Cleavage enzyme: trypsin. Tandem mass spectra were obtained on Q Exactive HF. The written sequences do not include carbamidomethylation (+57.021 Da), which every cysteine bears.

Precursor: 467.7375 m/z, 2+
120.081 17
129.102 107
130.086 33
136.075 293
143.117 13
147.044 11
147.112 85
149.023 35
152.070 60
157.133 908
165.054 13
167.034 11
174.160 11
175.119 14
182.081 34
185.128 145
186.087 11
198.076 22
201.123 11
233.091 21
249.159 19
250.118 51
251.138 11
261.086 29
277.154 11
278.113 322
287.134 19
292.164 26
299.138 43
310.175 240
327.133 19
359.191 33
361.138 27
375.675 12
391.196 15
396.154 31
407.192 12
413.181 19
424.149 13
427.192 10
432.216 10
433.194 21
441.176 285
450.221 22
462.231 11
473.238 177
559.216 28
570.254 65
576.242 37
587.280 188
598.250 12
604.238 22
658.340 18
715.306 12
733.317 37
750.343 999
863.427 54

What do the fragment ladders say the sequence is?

Precursor at m/z 467.7375 and 2+, hence neutral mass 933.460 Da.

The y series is read from the C-terminus and starts from water plus a proton (19.018):
y1 147.112: +128.094 = K
y2 310.175: +163.063 = Y
y3 473.238: +163.063 = Y
y4 587.280: +114.042 = N
y5 750.343: +163.063 = Y
y6 863.427: +113.084 = L/I
MH+ minus the last y ion: 71.04 = A

Take a proton (1.007) as the start and read the b series from the N-terminus:
b2 185.128: +184.121 = a gap that fits A + L/I (order open)
b4 462.231: +277.103 = a gap that fits N + Y (order open)
The whole peptide (MH+ - H2O) lies 454.23 above the last b ion, matching a gap (residues unknown)

AIYNYYK is the matched peptide, and its calculated mass is 933.460 Da. The mass differences alone cannot distinguish L from I.

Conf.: confident
Peak labels: [(129.102, "y1-H2O"), (130.086, "y1-NH3"), (136.075, "imm. Y"), (147.112, "y1"), (157.133, "a2"), (185.128, "b2"), (249.159, "internal-IY-CO"), (250.118, "internal-YN-CO"), (277.154, "internal-IY"), (278.113, "internal-YN"), (292.164, "y2-H2O"), (299.138, "internal-YY-CO"), (310.175, "y2"), (327.133, "internal-YY"), (375.675, "y5++"), (391.196, "internal-IYN"), (432.216, "y6++"), (441.176, "internal-YNY"), (462.231, "b4"), (473.238, "y3"), (570.254, "y4-NH3"), (587.280, "y4"), (604.238, "internal-YNYY"), (733.317, "y5-NH3"), (750.343, "y5"), (863.427, "y6")]